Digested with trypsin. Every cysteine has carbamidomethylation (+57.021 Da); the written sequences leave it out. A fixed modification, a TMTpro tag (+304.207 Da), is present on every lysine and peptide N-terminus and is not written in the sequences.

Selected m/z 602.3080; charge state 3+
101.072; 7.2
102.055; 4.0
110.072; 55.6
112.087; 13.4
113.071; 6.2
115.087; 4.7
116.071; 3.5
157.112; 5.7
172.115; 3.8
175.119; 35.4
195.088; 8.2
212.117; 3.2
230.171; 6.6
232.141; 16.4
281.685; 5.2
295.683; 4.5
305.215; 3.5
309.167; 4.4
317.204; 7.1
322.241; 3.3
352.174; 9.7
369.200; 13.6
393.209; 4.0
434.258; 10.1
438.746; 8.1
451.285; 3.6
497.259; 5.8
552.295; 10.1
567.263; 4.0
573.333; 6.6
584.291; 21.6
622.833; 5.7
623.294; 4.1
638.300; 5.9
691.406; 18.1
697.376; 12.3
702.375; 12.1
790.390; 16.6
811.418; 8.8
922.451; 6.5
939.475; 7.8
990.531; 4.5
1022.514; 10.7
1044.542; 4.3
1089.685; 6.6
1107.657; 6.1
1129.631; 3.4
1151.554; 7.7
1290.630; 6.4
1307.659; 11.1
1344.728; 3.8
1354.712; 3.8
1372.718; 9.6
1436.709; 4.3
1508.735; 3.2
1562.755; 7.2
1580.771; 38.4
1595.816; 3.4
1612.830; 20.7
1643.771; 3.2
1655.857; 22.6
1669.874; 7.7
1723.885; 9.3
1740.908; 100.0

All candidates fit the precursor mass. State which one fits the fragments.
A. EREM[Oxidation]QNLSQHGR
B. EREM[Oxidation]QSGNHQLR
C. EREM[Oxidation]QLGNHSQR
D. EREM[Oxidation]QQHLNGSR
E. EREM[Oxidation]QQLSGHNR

Answer: A, EREM[Oxidation]QNLSQHGR.

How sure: 0.99
Matched peaks: 101.072 = immonium Q | 102.055 = immonium E | 110.072 = immonium H | 112.087 = immonium R-NH3 | 175.119 = y1 | 232.141 = y2 | 295.683 = b2 2+ | 305.215 = tag ion | 352.174 = y3-NH3 | 369.200 = y3 | 434.258 = b1 | 497.259 = y4 | 567.263 = y5-NH3 | 573.333 = b2-NH3 | 584.291 = y5 | 691.406 = a3 | 697.376 = y6 | 702.375 = b3-NH3 | 811.418 = y7 | 922.451 = y8-NH3 | 939.475 = y8 | 1022.514 = y9-CH4SO | 1044.542 = b6-CH4SO | 1151.554 = y10-CH4SO | 1307.659 = y11-CH4SO | 1372.718 = b9-CH4SO | 1436.709 = b9